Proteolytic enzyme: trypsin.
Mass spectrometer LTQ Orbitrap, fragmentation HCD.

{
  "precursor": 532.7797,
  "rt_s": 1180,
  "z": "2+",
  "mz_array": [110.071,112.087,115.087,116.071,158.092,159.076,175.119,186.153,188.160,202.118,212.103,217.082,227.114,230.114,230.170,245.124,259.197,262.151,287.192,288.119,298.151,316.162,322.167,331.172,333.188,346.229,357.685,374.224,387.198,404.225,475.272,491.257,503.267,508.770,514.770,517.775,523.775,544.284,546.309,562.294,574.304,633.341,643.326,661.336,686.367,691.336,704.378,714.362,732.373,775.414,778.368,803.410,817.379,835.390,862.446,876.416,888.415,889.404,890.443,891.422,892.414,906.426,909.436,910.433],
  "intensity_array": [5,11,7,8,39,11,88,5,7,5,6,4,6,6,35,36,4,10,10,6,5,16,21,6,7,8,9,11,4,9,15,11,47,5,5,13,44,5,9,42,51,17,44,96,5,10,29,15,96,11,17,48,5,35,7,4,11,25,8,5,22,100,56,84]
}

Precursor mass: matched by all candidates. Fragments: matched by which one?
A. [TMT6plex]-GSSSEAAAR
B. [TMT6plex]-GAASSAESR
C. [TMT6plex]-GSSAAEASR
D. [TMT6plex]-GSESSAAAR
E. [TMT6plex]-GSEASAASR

[TMT6plex]-GSEASAASR, listed as E.

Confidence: 0.99
Fragment annotation: 112.09 immonium R-NH3, 158.09 y1-NH3, 159.08 int. AS, 175.12 y1, 212.10 int. ASA-H2O, 217.08 int. SE, 230.11 int. ASA, 230.17 cleaved tag, 245.12 y2-NH3, 259.20 a1, 262.15 y2, 287.19 b1, 288.12 int. SEA, 316.16 y3-NH3, 333.19 y3, 346.23 a2, 374.22 b2, 387.20 y4-NH3, 404.23 y4, 475.27 a3, 491.26 y5, 503.27 b3, 523.78 precursor-H2O(2+), 544.28 y6-H2O, 546.31 a4, 562.29 y6, 574.30 b4, 633.34 a5, 643.33 b5-H2O, 661.34 b5, 691.34 y7, 704.38 a6, 714.36 b6-H2O, 732.37 b6, 775.41 a7, 778.37 y8, 803.41 b7, 862.45 a8, 890.44 b8